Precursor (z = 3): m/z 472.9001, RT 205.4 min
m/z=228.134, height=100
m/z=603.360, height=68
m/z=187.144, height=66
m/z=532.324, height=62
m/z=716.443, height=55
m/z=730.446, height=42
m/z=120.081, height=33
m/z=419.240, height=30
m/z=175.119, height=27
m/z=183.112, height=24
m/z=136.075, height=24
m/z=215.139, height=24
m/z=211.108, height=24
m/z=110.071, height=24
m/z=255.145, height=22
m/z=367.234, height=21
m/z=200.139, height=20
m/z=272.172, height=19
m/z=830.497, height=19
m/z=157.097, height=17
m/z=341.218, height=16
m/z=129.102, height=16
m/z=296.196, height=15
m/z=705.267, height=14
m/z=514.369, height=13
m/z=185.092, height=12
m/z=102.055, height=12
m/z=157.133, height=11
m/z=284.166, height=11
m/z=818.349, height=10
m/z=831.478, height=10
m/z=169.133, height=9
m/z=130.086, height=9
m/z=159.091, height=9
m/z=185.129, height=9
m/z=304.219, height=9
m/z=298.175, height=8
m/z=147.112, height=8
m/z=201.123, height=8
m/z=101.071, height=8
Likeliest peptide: SPVTTLLEC[Carboxymethyl]MHK
Estimated probability: 90%
Mods: carboxymethylation on C9 | Elemental formula: C60H101N15O20S2 | Share of listed intensity explained: 13% | Backbone bonds with an ion: 4 of 11 | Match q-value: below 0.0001 | Neutral mass: 1415.678 Da
Assignments: 147.112 [y1], 705.267 [y5], 818.349 [y6], 185.092 [b2], 129.102 [y1-H2O], 130.086 [y1-NH3], 157.097 [a2], 102.055 [immonium E], 110.071 [immonium H]
Apparently also in the isolation window: LNLALFPR (2+, m/z 472.29): 175.119 [y1], 228.134 [b2], 272.172 [y2], 341.218 [b3], 419.240 [y3], 532.324 [y4], 603.360 [y5], 716.443 [y6]

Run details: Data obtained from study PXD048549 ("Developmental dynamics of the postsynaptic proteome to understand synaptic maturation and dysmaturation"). Organisms in this study: Callithrix jacchus and Mus musculus. Sample conditions: health: normal; time: adult; extract: postsynaptic density fraction. Digestion protease: trypsin. The instrument was Q Exactive HF-X, and the fragmentation method was HCD.